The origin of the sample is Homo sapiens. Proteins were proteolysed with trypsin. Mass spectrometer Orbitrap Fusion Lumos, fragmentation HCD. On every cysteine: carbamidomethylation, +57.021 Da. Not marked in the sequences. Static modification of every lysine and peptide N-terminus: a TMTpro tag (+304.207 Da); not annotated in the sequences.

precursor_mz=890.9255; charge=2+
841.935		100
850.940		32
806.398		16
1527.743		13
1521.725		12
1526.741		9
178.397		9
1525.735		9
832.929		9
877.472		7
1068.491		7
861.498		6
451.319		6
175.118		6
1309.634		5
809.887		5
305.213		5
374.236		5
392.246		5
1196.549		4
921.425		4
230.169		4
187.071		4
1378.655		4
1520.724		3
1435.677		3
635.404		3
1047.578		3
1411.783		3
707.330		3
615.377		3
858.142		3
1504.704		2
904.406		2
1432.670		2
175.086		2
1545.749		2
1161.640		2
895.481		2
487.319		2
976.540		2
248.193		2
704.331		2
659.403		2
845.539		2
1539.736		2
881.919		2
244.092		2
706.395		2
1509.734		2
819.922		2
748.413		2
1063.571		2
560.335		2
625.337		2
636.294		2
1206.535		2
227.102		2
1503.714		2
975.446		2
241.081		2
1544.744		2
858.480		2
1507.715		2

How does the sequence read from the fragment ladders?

Precursor m/z 890.9255 at 2+ works out to 1779.836 Da neutral mass.

y series | from C-terminus | start H2O + H+ (19.018):
y1 175.118: +156.100 = R
y 636.294: +461.176 = a gap that this step does not resolve
y 707.330: +71.036 = A
y 806.398: +99.068 = V
y 921.425: +115.027 = D
y 1068.491: +147.066 = F
y 1196.549: +128.058 = Q
y 1309.634: +113.085 = L/I
Delta (MH+ - last y): 471.21 = S(+79.97) with the terminal +304.21

So far the sequence reads S(+79.97)LQFDVA<gap 461.176>R, with masses in place of the unread parts. Leu and Ile weigh the same, so both are written L.

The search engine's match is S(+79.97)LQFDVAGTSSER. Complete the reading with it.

The gap of 461.176 is GTSSE, calculated 461.176.
The peptide's calculated mass is 1779.836 Da.

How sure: 99%
Matched peaks: [(175.118, "y1"), (305.213, "intact tag"), (487.319, "b2-H3PO4"), (615.377, "b3-H3PO4"), (636.294, "y6"), (707.330, "y7"), (806.398, "y8"), (841.935, "p-H3PO4 2+"), (877.472, "b5-H3PO4"), (881.919, "p-H2O 2+"), (921.425, "y9"), (975.446, "b5"), (976.540, "b6-H3PO4"), (1047.578, "b7-H3PO4"), (1068.491, "y10"), (1196.549, "y11"), (1309.634, "y12")]